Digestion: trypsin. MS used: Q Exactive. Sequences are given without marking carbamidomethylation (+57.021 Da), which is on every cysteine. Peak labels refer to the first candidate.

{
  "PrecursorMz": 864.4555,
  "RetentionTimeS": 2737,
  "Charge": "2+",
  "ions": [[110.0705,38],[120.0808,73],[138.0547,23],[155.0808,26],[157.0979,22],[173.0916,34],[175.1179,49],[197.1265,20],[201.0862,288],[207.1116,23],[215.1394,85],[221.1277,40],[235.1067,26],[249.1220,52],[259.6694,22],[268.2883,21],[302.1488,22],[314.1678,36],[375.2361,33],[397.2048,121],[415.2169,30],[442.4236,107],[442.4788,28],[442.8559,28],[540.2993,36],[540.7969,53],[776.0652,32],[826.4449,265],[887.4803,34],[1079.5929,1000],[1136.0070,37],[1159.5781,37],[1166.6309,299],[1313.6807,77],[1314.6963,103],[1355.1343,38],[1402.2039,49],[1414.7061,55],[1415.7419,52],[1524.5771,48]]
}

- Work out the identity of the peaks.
  - Imm-H, 110.0705
- Imm-F, 120.0808
- internal PG, 155.0808
- internal GV, 157.0979
- a2+, 173.0916
- y1+, 175.1179
- internal IT-H2O, 197.1265
- b2+, 201.0862
- internal FS-CO, 207.1116
- internal IT, 215.1394
- internal TF-CO, 221.1277
- internal FS, 235.1067
- internal TF, 249.1220
- b3+, 314.1678
- y3+, 375.2361
- b4-H2O+, 397.2048
- b4+, 415.2169
- y11++, 540.2993
- y8+, 826.4449
- y11+, 1079.5929
- y12+, 1166.6309
- y13+, 1313.6807

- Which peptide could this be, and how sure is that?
  AEITFSPGVGGTVHTVR [near certain, 99%]

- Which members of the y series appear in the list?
  y1, y3, y8, y11, y12 and y13.

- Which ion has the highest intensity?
  m/z 1079.5929 represents y11+, namely the last 11 residues (PGVGGTVHTVR), charge 1+.

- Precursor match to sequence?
  The calculated value is m/z 864.4574, and the resulting error is -2.2 ppm.

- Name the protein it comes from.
  Uncharacterized protein (HMPREF9195_02378, A0AA87NSI6, Treponema medium), residues 39 to 55.